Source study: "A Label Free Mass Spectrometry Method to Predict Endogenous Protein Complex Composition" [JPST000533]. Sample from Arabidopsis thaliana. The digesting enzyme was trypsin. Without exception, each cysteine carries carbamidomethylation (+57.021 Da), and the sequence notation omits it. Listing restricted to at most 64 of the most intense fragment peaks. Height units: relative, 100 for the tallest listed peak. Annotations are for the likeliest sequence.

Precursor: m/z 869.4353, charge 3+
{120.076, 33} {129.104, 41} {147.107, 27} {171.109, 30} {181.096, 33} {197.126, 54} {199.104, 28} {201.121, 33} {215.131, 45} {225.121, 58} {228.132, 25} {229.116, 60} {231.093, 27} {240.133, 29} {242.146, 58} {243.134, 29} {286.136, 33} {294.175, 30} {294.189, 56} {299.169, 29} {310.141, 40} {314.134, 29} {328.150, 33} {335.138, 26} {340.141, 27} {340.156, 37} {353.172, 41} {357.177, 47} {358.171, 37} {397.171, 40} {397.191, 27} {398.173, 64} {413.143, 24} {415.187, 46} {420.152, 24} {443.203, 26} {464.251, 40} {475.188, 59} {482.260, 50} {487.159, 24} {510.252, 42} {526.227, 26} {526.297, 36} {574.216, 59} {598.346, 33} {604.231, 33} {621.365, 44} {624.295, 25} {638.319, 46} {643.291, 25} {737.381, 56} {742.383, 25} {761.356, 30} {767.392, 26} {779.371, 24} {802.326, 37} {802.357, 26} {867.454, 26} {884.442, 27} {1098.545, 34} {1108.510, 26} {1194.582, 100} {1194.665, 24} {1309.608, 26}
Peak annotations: 621.37 y5 | 1194.58 y10 | 1309.61 y11 | 243.13 b2 | 415.19 b4 | 884.44 b8 | 129.10 y1-H2O | 340.16 b3-H2O | 397.17 b4-H2O | 638.32 b6-H2O | 737.38 b7-H2O | 314.13 internal-TDP | 357.18 internal-QVE | 475.19 internal-MDLD
Interpretation: ELDGIQVELQATDPTEMDLDVFK, probability 90%
PTMs: none
Calculated monoisotopic mass: 2605.2469 Da
Mass error: +14.2 ppm
Share of listed intensity explained: 27%
Observed mass: 2605.284 Da